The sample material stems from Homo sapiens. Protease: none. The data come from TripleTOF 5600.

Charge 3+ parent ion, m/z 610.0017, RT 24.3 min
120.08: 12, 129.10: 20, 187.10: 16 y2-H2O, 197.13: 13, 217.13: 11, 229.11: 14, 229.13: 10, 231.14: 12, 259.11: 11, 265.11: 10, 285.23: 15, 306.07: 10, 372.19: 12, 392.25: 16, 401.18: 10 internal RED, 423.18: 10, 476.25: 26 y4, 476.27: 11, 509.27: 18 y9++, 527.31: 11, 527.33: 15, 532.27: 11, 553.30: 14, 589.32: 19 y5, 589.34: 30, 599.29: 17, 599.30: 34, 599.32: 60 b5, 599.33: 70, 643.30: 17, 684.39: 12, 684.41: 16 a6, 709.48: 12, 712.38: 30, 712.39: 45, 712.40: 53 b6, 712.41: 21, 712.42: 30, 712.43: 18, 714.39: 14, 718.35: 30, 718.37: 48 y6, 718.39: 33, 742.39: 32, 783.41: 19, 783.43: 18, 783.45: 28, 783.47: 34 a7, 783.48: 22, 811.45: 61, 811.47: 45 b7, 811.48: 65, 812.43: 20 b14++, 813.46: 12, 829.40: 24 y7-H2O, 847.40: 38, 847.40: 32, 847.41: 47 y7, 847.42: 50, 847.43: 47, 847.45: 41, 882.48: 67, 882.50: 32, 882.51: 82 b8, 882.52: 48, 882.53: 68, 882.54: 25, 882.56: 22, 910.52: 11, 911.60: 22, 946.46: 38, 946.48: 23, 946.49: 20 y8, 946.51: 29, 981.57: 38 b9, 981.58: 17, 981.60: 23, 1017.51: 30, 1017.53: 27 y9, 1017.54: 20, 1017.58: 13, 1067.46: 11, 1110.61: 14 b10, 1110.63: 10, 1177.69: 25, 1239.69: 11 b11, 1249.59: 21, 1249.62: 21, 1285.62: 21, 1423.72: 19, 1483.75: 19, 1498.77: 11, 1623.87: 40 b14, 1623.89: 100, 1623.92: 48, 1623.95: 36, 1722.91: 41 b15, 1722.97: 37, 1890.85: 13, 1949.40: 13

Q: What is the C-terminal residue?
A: That is serine (S).

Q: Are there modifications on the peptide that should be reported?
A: Modifications to report: none.

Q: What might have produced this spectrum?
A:
1. VVREDLVAVEEIRDVS (firm)